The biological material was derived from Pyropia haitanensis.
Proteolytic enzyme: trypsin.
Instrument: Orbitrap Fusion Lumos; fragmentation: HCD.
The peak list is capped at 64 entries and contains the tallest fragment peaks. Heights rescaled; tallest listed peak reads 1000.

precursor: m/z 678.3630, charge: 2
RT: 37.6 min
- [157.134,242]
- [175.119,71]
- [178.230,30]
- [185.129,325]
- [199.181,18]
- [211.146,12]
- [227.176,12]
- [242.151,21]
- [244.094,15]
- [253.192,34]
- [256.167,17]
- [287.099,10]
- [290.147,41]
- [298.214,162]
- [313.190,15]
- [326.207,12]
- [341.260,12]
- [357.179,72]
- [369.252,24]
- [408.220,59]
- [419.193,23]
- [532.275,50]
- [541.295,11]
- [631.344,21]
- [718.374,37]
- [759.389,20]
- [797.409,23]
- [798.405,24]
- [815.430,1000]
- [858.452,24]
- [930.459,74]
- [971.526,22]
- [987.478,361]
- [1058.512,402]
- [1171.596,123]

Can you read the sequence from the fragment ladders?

Neutral precursor mass: 1354.711 Da, from m/z 678.3630 at charge 2+.

Take water plus a proton (19.018) as the start and read the y series from the C-terminus:
y1 175.119: +156.101 = R
y2 290.147: +115.028 = D
y3 419.193: +129.046 = E
y4 532.275: +113.082 = L/I
y5 631.344: +99.069 = V
y6 718.374: +87.030 = S
y7 815.430: +97.056 = P
y8 930.459: +115.029 = D
y9 987.478: +57.019 = G
y10 1058.512: +71.034 = A
y11 1171.596: +113.084 = L/I
From the final y ion to the whole peptide (MH+): 184.12 = a gap that could be A + L/I

From a start of one proton (1.007), the b ions read from the N-terminal end:
b2 185.129: +184.122 = a gap that could be A + L/I
b3 298.214: +113.085 = L/I
b4 369.252: +71.038 = A
b6 541.295: +172.043 = a gap that could be D + G

Putting the steps together: (184.122 Da)LAGDPSVLEDR. This is not a full sequence. Any L could be I.

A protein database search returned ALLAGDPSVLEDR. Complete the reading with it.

AL accounts for the 184.122 gap (calc. 184.121).
Whole peptide: calculated 1354.709 Da, measured 1354.711.

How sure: confident
Peak assignments:
a2: 157.134
y1: 175.119
b2: 185.129
internal LL-CO: 199.181
internal LL: 227.176
internal LAG: 242.151
internal AGD: 244.094
y2: 290.147
b3: 298.214
internal LAGD: 357.179
b4: 369.252
y7^2: 408.220
y3: 419.193
y4: 532.275
b6: 541.295
y5: 631.344
y6: 718.374
y7-H2O: 797.409
y7-NH3: 798.405
y7: 815.430
y8: 930.459
y9: 987.478
y10: 1058.512
y11: 1171.596